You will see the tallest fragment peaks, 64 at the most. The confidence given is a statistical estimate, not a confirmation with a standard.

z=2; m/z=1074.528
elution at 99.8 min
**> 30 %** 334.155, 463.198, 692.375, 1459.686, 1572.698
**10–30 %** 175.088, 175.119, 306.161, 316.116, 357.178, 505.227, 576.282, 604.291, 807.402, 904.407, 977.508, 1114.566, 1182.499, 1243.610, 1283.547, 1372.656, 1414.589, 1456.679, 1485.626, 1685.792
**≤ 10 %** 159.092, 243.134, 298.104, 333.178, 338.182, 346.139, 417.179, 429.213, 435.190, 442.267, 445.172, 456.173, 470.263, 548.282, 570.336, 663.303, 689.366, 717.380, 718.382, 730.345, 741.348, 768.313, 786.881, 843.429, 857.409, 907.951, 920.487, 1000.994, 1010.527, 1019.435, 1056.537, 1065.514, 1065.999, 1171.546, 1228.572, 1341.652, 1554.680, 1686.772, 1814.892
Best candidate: FWEIISEEHGIDPTGVYR (firm)
Modifications: none
Formula: C99H142N24O30
Monoisotopic mass: 2147.0324 Da
Protein: Tubulin beta chain (bmtub3, Q8T8B1)
Protein positions: 20-37
Species: Bombyx mori
Measured neutral mass: 2147.041 Da
Order not fixed by the main ion series: P13-V16
Labelled peaks: 175.119 y1; 338.182 y2; 692.375 y6; 807.402 y7; 920.487 y8; 977.508 y9; 1114.566 y10; 1243.610 y11; 1372.656 y12; 1459.686 y13; 730.345 y13^2; 786.881 y14^2; 843.429 y15^2; 1814.892 y16; 907.951 y16^2; 1000.994 y17^2; 334.155 b2; 463.198 b3; 576.282 b4; 689.366 b5; 1171.546 b9; 1228.572 b10; 1341.652 b11; 1456.679 b12; 306.161 a2; 1065.514 p-H2O^2; 243.134 internal EI; 429.213 internal WEI; 159.092 W immonium
Probably mixed in: EADFLSAMTYDYHGGWER (2+, m/z 1074.46): 316.116 b3; 663.303 b6; 741.348 y6; 904.407 y7; 1019.435 y8; 1182.499 y9; 1283.547 y10; 1414.589 y11; 1485.626 y12

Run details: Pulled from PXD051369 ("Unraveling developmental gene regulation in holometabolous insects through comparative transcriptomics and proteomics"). Biological source: Bombyx mori. The sample: material: whole animal; time: pupa, day 3 post-pupation; stage: pupa. Proteins were subjected to digestion with trypsin. The instrument was Orbitrap Exploris 480, and the fragmentation method was HCD.